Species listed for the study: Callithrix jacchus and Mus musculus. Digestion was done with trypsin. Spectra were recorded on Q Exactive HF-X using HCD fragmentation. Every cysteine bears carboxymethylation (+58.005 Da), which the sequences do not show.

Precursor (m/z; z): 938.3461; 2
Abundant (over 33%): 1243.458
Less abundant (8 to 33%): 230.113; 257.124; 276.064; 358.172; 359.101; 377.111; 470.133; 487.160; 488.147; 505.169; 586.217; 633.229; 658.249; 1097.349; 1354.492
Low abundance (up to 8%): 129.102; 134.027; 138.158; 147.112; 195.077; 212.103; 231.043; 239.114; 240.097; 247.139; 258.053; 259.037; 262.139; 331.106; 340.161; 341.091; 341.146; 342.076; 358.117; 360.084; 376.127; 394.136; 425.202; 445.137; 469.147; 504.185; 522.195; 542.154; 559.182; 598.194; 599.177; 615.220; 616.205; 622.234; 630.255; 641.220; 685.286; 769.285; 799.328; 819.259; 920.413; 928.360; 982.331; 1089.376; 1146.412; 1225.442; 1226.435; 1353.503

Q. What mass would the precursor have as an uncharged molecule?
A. 1874.678 Da, from (m/z − 1.00728) × 2.

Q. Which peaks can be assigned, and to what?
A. y1 +K at 147.112 | y2 +D at 262.139 | y3 +Y at 425.202 | y4 +C at 586.217 | y5 +V at 685.286 | y6 +N at 799.328 | y7 +E at 928.360 | y8 +C at 1089.376 | y9 +G at 1146.412 | y10 +P at 1243.458 | y10++ at 622.234 | b2 +CN at 276.064 | b3 +T at 377.111 | b4 +Q at 505.169 | b5 +Q at 633.229 | y1-H2O at 129.102 | y10-H2O at 1225.442 | y10-NH3 at 1226.435 | y11-H2O at 1353.503 | y11-NH3 at 1354.492 | b2-H2O at 258.053 | b2-NH3 at 259.037 | b3-H2O at 359.101 | b3-NH3 at 360.084 | b4-H2O at 487.160 | b4-NH3 at 488.147 | b5-H2O at 615.220 | b5-NH3 at 616.205 | b7-H2O at 769.285 | a1 at 134.027 | int TQ-H2O at 212.103 | int TQ at 230.113 | int QQ at 257.124 | int TQQ-H2O at 340.161 | int TQQ at 358.172 | int PGCE at 445.137 | int PGCEN at 559.182 | int PGCENV at 658.249

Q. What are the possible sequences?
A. CNTQQPGCENVCYDK
Confidence: secure

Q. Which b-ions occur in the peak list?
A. b2, b3, b4 and b5.

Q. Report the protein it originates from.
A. Gap junction alpha-1 protein (Gja1, P23242, Mus musculus), residues 54 to 68 (other genes whose proteins hold it: 1).

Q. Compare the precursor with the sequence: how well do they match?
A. Calculation gives m/z 938.3451, hence an error of +1.0 ppm.

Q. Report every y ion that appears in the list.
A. y1, y2, y3, y4, y5, y6, y7, y8, y9 and y10.